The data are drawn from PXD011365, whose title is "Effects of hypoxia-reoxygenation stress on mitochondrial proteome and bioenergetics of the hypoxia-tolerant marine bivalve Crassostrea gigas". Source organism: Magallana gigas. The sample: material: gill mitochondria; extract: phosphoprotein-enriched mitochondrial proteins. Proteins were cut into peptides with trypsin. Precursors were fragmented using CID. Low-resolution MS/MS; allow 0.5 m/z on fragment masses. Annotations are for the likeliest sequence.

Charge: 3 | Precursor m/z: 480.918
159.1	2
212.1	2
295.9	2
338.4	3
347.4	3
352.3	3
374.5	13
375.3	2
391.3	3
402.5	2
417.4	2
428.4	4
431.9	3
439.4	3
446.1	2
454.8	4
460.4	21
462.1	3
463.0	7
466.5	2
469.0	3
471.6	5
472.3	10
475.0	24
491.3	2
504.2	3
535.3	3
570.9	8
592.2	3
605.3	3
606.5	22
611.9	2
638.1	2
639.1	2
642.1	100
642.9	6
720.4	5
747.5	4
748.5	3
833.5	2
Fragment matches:
* 592.2 = y4
* 720.4 = y5 +Q
* 833.5 = y6 +I
* 417.4 = y6^2
* 535.3 = y8^2 +HV
* 570.9 = y9^2 +A
* 606.5 = y10^2 +A
* 642.1 = y11^2 +A
* 212.1 = b3-H2O
* 491.3 = b6-H2O
* 475.0 = precursor-H2O^3
Peptide: GTAAAHVIQQMWK
Est. probability: 99%
Matched intensity: 58%; Backbone bonds with an ion: 7 of 12; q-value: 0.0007; Observed mass: 1439.732 Da; Residues whose order the peaks leave open: G1-T2, H6-V7, Q10-K13